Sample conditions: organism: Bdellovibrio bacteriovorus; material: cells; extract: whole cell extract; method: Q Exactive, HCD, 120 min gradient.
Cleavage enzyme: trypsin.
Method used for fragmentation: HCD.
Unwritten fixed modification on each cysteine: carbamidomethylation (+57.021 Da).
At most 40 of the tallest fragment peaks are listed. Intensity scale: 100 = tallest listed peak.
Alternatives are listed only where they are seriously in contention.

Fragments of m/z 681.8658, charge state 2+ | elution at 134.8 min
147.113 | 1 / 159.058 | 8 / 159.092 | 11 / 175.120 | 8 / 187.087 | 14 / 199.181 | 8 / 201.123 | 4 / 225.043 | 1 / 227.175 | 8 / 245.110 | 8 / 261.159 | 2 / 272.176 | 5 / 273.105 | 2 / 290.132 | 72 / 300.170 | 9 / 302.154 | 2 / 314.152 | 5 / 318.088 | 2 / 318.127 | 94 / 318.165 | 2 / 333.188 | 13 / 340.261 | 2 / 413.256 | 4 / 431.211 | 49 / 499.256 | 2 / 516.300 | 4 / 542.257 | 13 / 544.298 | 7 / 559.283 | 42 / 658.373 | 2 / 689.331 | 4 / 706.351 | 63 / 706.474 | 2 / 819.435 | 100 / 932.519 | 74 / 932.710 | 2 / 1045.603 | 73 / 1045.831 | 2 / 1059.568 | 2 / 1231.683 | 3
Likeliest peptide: MWLIIFPEGTR, near certain
Explained intensity: 92%
Backbone bonds with an ion: 8 of 10
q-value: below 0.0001
Precursor neutral mass: 1361.717 Da
Peak assignments: immonium W at 159.092; y1 at 175.120; LI-CO internal at 199.181; LI internal at 227.175; IF internal at 261.159; WL-CO internal at 272.176; a2 at 290.132; WL internal at 300.170; b2 at 318.127; y3 at 333.188; LII internal at 340.261; WLI internal at 413.256; b3 at 431.211; a4 at 516.300; y5-NH3 at 542.257; b4 at 544.298; y5 at 559.283; y6-NH3 at 689.331; y6 at 706.351; y7 at 819.435; y8 at 932.519; y9 at 1045.603; y10 at 1231.683